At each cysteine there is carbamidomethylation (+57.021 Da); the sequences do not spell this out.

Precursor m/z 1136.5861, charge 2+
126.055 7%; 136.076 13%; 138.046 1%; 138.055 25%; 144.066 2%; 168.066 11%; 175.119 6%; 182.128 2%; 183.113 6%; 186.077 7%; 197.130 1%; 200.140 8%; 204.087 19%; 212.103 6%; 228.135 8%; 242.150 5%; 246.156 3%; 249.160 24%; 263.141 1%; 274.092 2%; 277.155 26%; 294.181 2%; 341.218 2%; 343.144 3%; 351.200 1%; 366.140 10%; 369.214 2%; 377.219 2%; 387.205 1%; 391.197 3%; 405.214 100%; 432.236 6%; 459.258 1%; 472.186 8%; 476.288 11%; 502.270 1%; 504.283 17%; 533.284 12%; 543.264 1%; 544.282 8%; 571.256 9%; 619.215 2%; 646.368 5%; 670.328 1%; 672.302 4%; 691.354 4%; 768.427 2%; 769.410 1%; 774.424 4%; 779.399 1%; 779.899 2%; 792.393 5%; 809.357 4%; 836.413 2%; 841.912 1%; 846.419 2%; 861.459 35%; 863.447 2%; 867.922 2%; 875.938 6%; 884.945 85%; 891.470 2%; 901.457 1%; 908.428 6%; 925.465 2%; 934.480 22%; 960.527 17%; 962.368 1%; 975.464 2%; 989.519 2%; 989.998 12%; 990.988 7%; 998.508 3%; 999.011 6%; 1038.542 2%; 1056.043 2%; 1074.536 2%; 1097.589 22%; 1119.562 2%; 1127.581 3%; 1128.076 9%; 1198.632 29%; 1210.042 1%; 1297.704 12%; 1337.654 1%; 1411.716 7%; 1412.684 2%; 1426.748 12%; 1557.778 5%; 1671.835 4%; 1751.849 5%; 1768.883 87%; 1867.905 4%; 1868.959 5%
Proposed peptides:
1. YLQVPNMEVTHVSQLTWAR (0.99)
Molecular formula: C102H158N28O29S | Calculated monoisotopic mass: 2271.1470 Da | Intensity explained: 79% | Backbone bonds with an ion: 17 of 18 | Source protein: Poliovirus receptor (PVR, P15151) | Precursor neutral mass: 2271.158 Da | Residues whose order the peaks leave open: Y1-L2
Peak labels: 175.12 [y1+]; 246.16 [y2+]; 432.24 [y3+]; 533.28 [y4+]; 646.37 [y5+]; 774.42 [y6+]; 861.46 [y7+]; 960.53 [y8+]; 1097.59 [y9+]; 1198.63 [y10+]; 1297.70 [y11+]; 1426.75 [y12+]; 1557.78 [y13+]; 779.40 [y13++]; 1671.84 [y14+]; 836.41 [y14++]; 1768.88 [y15+]; 884.95 [y15++]; 934.48 [y16++]; 998.51 [y17++]; 277.16 [b2+]; 405.21 [b3+]; 504.28 [b4+]; 846.42 [b7+]; 975.46 [b8+]; 1074.54 [b9+]; 1411.72 [b12+]; 1751.85 [y15-NH3+]; 875.94 [y15-H2O++]; 990.00 [y17-NH3++]; 387.21 [b3-H2O+]; 249.16 [a2+]; 377.22 [a3+]; 476.29 [a4+]; 1127.58 [prec-H2O++]; 1128.08 [prec-NH3++]; 197.13 [internal-VP]; 200.14 [internal-QV-CO]; 212.10 [internal-PN]; 228.14 [internal-QV]; 242.15 [internal-LQ]; 341.22 [internal-LQV]; 343.14 [internal-PNM]; 472.19 [internal-PNME]; 571.26 [internal-PNMEV]; 672.30 [internal-PNMEVT]; 136.08 [Imm-Y]; 779.90 [y13++ 13C]; 999.01 [y17++ 13C]

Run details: The sample is from Homo sapiens. Note that fragmentation was by HCD.